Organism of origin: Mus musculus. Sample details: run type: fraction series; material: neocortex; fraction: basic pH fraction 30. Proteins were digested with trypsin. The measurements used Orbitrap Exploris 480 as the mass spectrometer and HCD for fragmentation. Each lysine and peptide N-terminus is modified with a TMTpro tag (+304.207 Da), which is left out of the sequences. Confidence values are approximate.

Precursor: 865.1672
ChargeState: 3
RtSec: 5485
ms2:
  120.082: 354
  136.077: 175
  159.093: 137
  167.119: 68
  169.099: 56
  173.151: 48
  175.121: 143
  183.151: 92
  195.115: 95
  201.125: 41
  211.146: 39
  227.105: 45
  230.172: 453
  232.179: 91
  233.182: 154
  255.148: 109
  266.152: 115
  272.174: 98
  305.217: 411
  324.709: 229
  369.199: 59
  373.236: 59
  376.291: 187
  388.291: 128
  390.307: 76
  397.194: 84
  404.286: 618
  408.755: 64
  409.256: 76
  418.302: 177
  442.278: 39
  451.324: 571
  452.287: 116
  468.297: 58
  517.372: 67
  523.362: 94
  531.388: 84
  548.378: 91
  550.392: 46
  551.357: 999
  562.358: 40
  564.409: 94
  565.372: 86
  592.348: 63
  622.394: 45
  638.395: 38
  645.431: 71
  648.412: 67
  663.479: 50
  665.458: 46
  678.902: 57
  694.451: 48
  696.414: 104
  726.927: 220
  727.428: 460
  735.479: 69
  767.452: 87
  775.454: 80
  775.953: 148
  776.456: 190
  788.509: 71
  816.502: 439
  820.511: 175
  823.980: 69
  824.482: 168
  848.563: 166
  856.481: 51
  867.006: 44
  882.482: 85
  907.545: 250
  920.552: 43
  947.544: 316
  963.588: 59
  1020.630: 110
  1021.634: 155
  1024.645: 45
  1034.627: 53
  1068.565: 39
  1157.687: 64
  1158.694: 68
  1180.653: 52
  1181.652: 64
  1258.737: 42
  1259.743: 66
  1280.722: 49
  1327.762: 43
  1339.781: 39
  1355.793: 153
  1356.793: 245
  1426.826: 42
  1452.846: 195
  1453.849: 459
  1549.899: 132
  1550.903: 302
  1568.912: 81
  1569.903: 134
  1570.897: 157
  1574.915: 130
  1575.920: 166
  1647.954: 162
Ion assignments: 175.121 is y1 +R, 272.174 is y2 +P, 468.297 is y4 +PV, 820.511 is y8, 907.545 is y9 +S, 1020.630 is y10 +L, 1157.687 is y11 +H, 1258.737 is y12 +T, 1355.793 is y13 +P, 1452.846 is y14 +P, 726.927 is y14^2+, 1549.899 is y15 +P, 775.454 is y15^2+, 823.980 is y16^2+ +P, 404.286 is b1 +V, 551.357 is b2 +F, 648.412 is b3 +P, 816.502 is b5 +PA, 947.544 is b6 +M, 255.148 is y2-NH3, 376.291 is a1, 523.362 is a2, 788.509 is a5, 266.152 is PPA internal, 397.194 is PPAM internal, 120.082 is imm. F, 305.217 is intact tag, 775.953 is y15^2+ isotope, 776.456 is y15^2+ 2nd isotope, 1158.694 is y11 isotope, 1356.793 is y13 isotope
Top hit: VFPPAMPPPPTHLSPALAPVPR (99%)
Theoretical neutral mass: 2592.4575 Da
Bonds covered: 16 of 21
Source protein: E3 ubiquitin-protein ligase TRIM9 (Trim9, Q8C7M3)
Taxon: Mus musculus
Measured neutral mass: 2592.480 Da
Residues whose order the peaks leave open: P4-A5, P15-A18, P19-V20